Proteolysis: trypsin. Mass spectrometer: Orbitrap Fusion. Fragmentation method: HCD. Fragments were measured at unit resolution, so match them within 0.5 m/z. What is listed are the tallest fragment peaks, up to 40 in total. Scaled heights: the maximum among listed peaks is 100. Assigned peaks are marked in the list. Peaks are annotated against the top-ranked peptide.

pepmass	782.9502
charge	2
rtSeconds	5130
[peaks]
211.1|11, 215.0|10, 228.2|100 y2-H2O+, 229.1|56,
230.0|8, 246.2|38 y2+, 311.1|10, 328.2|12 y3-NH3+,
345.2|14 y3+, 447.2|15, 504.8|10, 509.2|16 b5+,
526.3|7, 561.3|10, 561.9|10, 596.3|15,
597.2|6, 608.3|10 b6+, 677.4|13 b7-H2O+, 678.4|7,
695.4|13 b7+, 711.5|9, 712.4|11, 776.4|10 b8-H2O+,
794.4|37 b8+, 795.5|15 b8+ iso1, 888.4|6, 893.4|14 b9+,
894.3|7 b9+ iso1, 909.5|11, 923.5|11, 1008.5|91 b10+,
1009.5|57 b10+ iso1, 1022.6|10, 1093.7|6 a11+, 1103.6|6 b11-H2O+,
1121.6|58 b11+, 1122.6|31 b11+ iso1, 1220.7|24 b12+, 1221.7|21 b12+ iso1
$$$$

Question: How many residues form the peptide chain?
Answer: It contains 15 residues.

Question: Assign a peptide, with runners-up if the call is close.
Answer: VPTPNVSVVDLVVQV (confidence 0.99)

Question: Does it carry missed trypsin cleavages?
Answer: Zero.